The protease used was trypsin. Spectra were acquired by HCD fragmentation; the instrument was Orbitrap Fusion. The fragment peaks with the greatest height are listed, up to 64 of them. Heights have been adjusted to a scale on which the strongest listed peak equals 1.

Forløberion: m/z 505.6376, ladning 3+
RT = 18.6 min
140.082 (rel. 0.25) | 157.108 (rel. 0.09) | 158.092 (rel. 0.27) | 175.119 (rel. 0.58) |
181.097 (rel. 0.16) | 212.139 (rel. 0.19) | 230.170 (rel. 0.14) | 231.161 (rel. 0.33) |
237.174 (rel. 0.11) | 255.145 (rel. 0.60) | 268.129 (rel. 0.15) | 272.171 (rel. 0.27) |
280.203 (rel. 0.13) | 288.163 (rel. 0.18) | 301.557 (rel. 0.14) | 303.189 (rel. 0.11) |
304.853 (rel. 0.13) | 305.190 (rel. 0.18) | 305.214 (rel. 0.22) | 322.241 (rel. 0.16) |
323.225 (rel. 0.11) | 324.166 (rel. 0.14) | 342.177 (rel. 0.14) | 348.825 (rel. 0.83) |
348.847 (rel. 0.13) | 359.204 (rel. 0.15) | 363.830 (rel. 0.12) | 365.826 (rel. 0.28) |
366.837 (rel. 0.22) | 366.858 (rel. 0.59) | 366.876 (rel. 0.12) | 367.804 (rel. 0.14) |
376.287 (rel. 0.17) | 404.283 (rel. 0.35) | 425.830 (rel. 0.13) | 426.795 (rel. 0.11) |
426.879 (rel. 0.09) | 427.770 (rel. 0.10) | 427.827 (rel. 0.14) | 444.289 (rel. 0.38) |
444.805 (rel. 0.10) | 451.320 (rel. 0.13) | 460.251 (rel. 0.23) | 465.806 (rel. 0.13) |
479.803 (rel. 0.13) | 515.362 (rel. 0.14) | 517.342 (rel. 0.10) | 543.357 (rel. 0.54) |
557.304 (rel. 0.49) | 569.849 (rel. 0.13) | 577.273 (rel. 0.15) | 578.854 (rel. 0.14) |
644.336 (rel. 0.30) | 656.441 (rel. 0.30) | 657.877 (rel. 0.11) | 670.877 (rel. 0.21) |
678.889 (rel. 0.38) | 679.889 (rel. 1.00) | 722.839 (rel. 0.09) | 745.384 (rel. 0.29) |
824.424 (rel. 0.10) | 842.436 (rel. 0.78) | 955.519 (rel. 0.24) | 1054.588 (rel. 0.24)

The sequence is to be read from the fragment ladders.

The precursor sits at m/z 505.6376 with charge 3+, so the neutral mass is 1513.891 Da.

y ions read from the C-terminal end; the starting point is water plus a proton (19.018):
y1 175.119: +156.101 = R
y2 272.171: +97.052 = P
y3 359.204: +87.033 = S
y4 460.251: +101.047 = T
y5 557.304: +97.053 = P
y6 644.336: +87.032 = S
y7 745.384: +101.048 = T
y8 842.436: +97.052 = P
y9 955.519: +113.083 = L/I
y10 1054.588: +99.069 = V
From the last y ion up to MH+: 460.31 = R with the terminal +304.21

With a calculated mass of 1513.890 Da, (+304.21)-RVLPTSPTSPR is the matched peptide. Note that the steps do not separate L from I.

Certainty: 99%
Explained peaks:
157.108 → y1-H2O
158.092 → y1-NH3
175.119 → y1
231.161 → b1^2+
255.145 → y2-NH3
272.171 → y2
305.214 → tag ion
342.177 → y3-NH3
359.204 → y3
427.770 → b5-NH3^2+
460.251 → y4
479.803 → b6^2+
543.357 → b2-NH3
557.304 → y5
569.849 → b8-H2O^2+
578.854 → b8^2+
644.336 → y6
656.441 → b3-NH3
745.384 → y7
824.424 → y8-H2O
842.436 → y8
955.519 → y9
1054.588 → y10